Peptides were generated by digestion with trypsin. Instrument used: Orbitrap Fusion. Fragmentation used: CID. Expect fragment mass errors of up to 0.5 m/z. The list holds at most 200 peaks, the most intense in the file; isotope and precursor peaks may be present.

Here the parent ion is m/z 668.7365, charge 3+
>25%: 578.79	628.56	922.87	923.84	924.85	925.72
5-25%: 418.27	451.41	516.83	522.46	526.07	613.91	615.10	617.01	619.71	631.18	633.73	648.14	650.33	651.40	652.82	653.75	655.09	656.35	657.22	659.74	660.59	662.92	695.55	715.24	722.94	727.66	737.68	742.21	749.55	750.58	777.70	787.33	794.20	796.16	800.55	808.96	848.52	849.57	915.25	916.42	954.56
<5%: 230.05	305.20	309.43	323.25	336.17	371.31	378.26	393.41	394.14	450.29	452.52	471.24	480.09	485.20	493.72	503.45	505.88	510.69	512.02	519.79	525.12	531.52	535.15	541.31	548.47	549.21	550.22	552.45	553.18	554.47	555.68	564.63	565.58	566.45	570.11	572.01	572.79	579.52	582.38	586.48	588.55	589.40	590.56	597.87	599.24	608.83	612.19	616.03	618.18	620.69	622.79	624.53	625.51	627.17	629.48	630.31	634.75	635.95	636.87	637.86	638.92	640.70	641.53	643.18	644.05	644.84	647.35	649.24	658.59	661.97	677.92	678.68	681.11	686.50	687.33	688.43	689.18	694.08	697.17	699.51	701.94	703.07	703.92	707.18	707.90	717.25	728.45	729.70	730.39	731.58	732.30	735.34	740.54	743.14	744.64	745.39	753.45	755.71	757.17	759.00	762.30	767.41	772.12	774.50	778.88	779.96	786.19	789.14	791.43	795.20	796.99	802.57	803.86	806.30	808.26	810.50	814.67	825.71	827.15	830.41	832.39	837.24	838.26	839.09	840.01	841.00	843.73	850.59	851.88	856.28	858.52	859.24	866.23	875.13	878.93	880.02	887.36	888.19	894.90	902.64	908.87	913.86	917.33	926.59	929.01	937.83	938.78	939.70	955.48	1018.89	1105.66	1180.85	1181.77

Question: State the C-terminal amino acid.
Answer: The residue is lysine (K).

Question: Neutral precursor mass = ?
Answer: By the relation M = (m/z − 1.00728) × 3, M is 2003.188 Da.

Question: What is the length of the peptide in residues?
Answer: 13 residues long.

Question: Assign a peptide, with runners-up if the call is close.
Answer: [TMTpro]-LTC[Carbamidomethyl]GLHGLVVQAK[TMTpro] - very high

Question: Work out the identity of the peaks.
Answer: 451.41 is y_1; 522.46 is y_2; 749.55 is y_4; 848.52 is y_5; 794.20 is y_12++; 628.56 is b_9++; 742.21 is b_11++; 777.70 is b_12++; 578.79 is b_8++ or y_8++; 452.52 is y_1 isotope; 750.58 is y_4 isotope

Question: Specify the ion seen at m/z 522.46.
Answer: Identity of m/z 522.46: y_2 - the last 2 residues (AK), charge 1+.